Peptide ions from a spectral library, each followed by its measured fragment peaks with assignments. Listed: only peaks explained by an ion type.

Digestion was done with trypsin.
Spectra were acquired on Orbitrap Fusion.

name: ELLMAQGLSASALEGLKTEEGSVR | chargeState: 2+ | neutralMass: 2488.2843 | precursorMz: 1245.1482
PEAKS
• 175.119 = 24 = y1
• 200.103 = 9 = internal AQ
• 203.085 = 8 = internal MA
• 215.139 = 43 = a2
• 217.137 = 12 = internal LM-CO
• 225.123 = 14 = b2-H2O
• 243.134 = 100 = b2
• 245.132 = 15 = internal LM
• 257.124 = 9 = internal AQG
• 314.171 = 11 = internal ALE
• 316.168 = 9 = internal LMA
• 331.143 = 14 = internal MAQ
• 338.207 = 40 = b3-H2O
• 356.217 = 92 = b3
• 388.165 = 10 = internal MAQG
• 418.241 = 45 = y4
• 469.247 = 22 = b4-H2O
• 487.258 = 18 = b4
• 530.301 = 14 = a5
• 540.284 = 18 = b5-H2O
• 547.283 = 35 = y5
• 558.294 = 24 = b5
• 676.327 = 22 = y6
• 686.355 = 10 = b6
• 725.365 = 26 = b7-H2O
• 743.377 = 26 = b7
• 777.374 = 65 = y7
• 817.423 = 8 = y16^2+
• 817.925 = 9 = y16^2+ isotope
• 856.457 = 10 = b8
• 902.475 = 16 = y18^2+
• 902.973 = 29 = y18^2+ isotope
• 905.468 = 52 = y8
• 957.993 = 15 = y19-NH3^2+
• 1002.022 = 16 = y20^2+
• 1002.523 = 31 = y20^2+ isotope
• 1018.556 = 11 = y9
• 1067.546 = 9 = y21^2+
• 1075.573 = 73 = y10
• 1204.614 = 42 = y11
• 1236.141 = 10 = prec-H2O^2+
• 1236.643 = 38 = prec-NH3^2+
• 1317.702 = 30 = y12
• 1388.734 = 26 = y13
• 1475.767 = 32 = y14
• 1476.773 = 38 = y14 isotope
• 1546.807 = 24 = y15
• 1633.840 = 33 = y16
• 1634.838 = 47 = y16 isotope
• 1803.951 = 20 = y18
• 1804.939 = 27 = y18 isotope
Estimated confidence: 0.99

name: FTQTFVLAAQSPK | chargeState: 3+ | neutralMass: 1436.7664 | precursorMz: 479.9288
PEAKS
• 120.081 = 55 = immonium F
• 129.102 = 10 = y1-H2O
• 147.112 = 16 = y1
• 212.103 = 14 = internal TQ-H2O
• 221.128 = 16 = a2
• 226.155 = 13 = y2-H2O
• 230.114 = 14 = internal TQ
• 231.113 = 10 = b2-H2O
• 244.165 = 59 = y2
• 249.123 = 19 = b2
• 271.139 = 10 = internal AAQ
• 313.150 = 14 = internal QSP
• 331.197 = 53 = y3
• 348.192 = 10 = internal TFV
• 358.172 = 10 = internal AAQS
• 359.171 = 12 = b3-H2O
• 377.182 = 9 = b3
• 459.255 = 11 = y4
• 460.219 = 22 = b4-H2O
• 478.229 = 17 = b4
• 530.294 = 50 = y5
• 583.325 = 9 = y6-H2O
• 601.330 = 100 = y6
• 607.288 = 18 = b5-H2O
• 714.414 = 38 = y7
Estimated confidence: 0.99